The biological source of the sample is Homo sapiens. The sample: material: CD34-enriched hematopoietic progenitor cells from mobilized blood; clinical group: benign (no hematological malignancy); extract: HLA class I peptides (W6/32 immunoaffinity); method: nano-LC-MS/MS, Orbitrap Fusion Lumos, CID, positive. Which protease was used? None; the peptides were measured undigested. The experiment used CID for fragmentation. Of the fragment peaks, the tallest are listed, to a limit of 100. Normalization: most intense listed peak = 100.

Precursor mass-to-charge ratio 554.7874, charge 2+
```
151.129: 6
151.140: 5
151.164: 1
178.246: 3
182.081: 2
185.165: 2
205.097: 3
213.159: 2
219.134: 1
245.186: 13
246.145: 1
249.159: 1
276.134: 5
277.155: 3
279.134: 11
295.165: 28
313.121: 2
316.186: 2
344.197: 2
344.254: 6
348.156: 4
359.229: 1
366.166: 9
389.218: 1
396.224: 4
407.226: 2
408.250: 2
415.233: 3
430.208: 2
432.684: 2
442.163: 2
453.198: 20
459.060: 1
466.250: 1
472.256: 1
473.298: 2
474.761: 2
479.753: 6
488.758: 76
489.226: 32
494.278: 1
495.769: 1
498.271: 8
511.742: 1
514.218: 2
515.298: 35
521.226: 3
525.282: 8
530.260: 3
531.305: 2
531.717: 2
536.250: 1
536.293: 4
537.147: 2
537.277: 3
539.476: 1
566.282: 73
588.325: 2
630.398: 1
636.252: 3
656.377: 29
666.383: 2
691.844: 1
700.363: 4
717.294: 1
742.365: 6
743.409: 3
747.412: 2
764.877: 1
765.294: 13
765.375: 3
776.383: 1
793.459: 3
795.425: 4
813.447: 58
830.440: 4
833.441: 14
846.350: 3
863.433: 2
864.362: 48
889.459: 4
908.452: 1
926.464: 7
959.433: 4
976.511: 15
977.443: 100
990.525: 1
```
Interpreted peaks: 182.081 = y1 +Y, 279.134 = y2 +P, 366.166 = y3 +S, 453.198 = y4 +S, 566.282 = y5 +I, 833.441 = y8 +PGI, 205.097 = b2 +FG, 276.134 = b3 +A, 430.208 = b5 +PG, 656.377 = b7 +II, 743.409 = b8 +S, 830.440 = b9 +S, 348.156 = y3-H2O, 525.282 = b6-H2O
Matches: {"FGAPGIISSPY": "99%"}
Modifications: none; Elemental formula: C53H77N11O15; Monoisotopic mass: 1107.5601 Da; Mass error: +0.2 ppm; Intensity explained: 24%; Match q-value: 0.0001; Source protein: Polypyrimidine tract-binding protein 3 (PTBP3, O95758); Residues: 295-305; Measured neutral mass: 1107.560 Da; Stretches of unproven order: F1-G2, P4-G5
Probable co-eluting peptide: IYDEDEVLL (2+, m/z 554.77): 245.186 = y2, 277.155 = b2, 344.254 = y3, 473.298 = y4, 521.226 = b4, 588.325 = y5, 636.252 = b5, 765.294 = b6, 864.362 = b7, 977.443 = b8